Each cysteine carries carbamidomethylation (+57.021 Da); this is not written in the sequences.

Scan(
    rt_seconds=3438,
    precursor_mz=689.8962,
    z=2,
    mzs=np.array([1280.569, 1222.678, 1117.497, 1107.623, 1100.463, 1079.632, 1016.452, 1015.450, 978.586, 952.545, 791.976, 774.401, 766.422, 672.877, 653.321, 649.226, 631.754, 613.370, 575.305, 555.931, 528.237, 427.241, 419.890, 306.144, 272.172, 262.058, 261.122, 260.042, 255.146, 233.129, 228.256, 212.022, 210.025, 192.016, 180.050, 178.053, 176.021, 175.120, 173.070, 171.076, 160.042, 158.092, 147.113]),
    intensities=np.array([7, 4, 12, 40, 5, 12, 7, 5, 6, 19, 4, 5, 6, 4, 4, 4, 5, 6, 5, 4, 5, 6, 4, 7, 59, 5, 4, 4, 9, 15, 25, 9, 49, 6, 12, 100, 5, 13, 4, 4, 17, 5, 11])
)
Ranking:
#1 VNGRPLELVEPR, probability 90%
Mods: none; Formula: C60H103N19O18; Monoisotopic mass: 1377.7728 Da; Precursor error: +3.6 ppm; Precursor neutral mass: 1377.778 Da; Residues whose order the peaks leave open: V1-R4, P5-E7, L8-V9
Peaks accounted for: y1-NH3 (158.09), y1 (175.12), y2-NH3 (255.15), y2 (272.17), b4 (427.24), y5 (613.37), b7 (766.42), y8 (952.55), b9 (978.59), b10 (1107.62)

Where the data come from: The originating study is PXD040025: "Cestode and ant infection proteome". The sample was taken from Temnothorax nylanderi. Digestion of the proteins employed trypsin. Which instrument and fragmentation? Q Exactive HF and HCD.